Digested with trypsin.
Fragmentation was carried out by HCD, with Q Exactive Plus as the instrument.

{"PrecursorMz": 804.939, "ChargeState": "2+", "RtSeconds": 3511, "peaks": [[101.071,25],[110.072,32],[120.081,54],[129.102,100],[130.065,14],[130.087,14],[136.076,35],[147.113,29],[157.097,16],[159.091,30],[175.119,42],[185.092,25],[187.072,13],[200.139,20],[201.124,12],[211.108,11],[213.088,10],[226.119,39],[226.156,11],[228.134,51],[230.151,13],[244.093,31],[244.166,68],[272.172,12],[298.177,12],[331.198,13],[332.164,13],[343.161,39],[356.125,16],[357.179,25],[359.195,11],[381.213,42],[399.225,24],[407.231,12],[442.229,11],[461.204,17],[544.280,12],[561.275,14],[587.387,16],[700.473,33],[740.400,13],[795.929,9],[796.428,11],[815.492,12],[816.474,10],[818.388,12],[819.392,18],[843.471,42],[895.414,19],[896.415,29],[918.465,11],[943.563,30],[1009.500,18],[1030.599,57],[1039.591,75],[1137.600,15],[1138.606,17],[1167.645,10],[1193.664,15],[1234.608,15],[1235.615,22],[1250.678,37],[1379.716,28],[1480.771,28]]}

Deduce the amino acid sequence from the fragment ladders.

Precursor m/z = 804.939, charge = 2+, neutral mass = 1607.863 Da.

The y-ion series, read from the C-terminus, with a start of 19.018 (water plus a proton):
y1 175.119: +156.101 = R
y 587.387: +412.268 = an unread stretch
y 700.473: +113.086 = L/I
y 815.492: +115.019 = D
y 943.563: +128.071 = a gap that fits Q, or A + G (order open)
y 1030.599: +87.036 = S
y 1193.664: +163.065 = Y
y 1250.678: +57.014 = G
y 1379.716: +129.038 = E
y 1480.771: +101.055 = T
Interval from the last y ion to the full peptide (MH+): 128.10 = K

We read the b series from the N-terminus, starting from a proton (1.007):
b2 230.151: +229.144 = a gap that fits K + T (order open)
b3 359.195: +129.044 = E

Together the steps give KTEGYS[gap 128.071]DL[gap 412.268]R, with each open stretch written as its mass. I and L are not distinguished.

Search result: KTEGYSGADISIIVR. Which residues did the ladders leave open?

Gap 128.071 -> GA (128.059)
Gap 412.268 -> SIIV (412.269)
Total: 1607.852 Da calculated, 1607.863 Da from the precursor.

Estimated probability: 0.99
Fragment annotation:
1030.599	y10
175.119	y1
1250.678	y12
136.076	Imm-Y
700.473	y6
244.093	int GAD
943.563	y9
1480.771	y14
1379.716	y13
357.179	int GADI
587.387	y5
1193.664	y11
561.275	b5-18
230.151	b2
331.198	a3
815.492	y7
796.428	precursor-17^2
359.195	b3
795.929	precursor-18^2